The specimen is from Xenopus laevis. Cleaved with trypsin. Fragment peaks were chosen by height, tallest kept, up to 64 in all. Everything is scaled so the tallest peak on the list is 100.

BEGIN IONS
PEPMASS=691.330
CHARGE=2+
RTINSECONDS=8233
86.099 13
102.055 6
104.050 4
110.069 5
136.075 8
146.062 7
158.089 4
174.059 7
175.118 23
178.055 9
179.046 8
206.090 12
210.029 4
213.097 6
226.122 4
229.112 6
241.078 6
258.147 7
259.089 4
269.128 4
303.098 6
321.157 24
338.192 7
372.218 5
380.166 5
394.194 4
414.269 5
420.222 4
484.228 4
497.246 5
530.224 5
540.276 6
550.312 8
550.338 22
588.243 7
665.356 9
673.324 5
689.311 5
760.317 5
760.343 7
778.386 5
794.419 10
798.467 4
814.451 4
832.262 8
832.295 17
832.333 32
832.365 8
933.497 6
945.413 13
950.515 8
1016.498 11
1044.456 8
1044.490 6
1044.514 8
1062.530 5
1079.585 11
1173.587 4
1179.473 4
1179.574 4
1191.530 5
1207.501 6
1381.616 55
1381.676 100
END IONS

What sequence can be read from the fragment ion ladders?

The precursor at m/z 691.330, charge 2+, has a neutral mass of 1380.645 Da.

Reading the y ions from the C-terminus, with water plus a proton (19.018) as the start:
y1 175.118: +156.100 = R
y2 338.192: +163.074 = Y
y4 550.338: +212.146 = a gap that could be L/I + V
y5 665.356: +115.018 = D
y7 950.515: +285.159 = a gap that could be E + R, or V + W
Between the last y ion and the whole peptide (MH+): 431.14 = a gap of unknown composition

b series | from N-terminus | start H+ (1.007):
b1 174.059: +173.052 = M with the terminal +42.01
b2 303.098: +129.039 = E
b4 588.243: +285.145 = a gap that could be E + R, or V + W
b ion 945.413: +357.170 = a gap of unknown composition
Delta mass, final b ion to full peptide (MH+ minus water): 418.23 = a gap of unknown composition

Across the two ladders, b 303.098 to the complement of y 950.515: 129.05 = E
Across the two ladders, b 588.243 to the complement of y 950.515: 156.10 = R
Across the two ladders, b 588.243 to the complement of y 665.356: 129.06 = E
Across the two ladders, b 945.413 to the complement of y 550.338: 113.09 = L/I
Across the two ladders, b 945.413 to the complement of y 338.192: 99.06 = V

Peptide matched to the spectrum: [Acetyl]-MEEREDLVYR, computed mass 1380.634 Da. Note that the steps do not separate L from I.

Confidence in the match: confident
Annotated peaks: 86.099 (imm. L/I); 102.055 (imm. E); 104.050 (imm. M); 136.075 (imm. Y); 146.062 (a1); 158.089 (y1-NH3); 174.059 (b1); 175.118 (y1); 241.078 (internal EE-H2O); 259.089 (internal EE); 303.098 (b2); 321.157 (y2-NH3); 338.192 (y2); 420.222 (y3-NH3); 530.224 (internal ERED); 540.276 (y8 2+); 550.338 (y4); 588.243 (b4); 665.356 (y5); 794.419 (y6); 832.333 (b6); 933.497 (y7-NH3); 945.413 (b7); 950.515 (y7); 1044.456 (b8); 1062.530 (y8-NH3); 1079.585 (y8); 1191.530 (y9-NH3); 1207.501 (b9)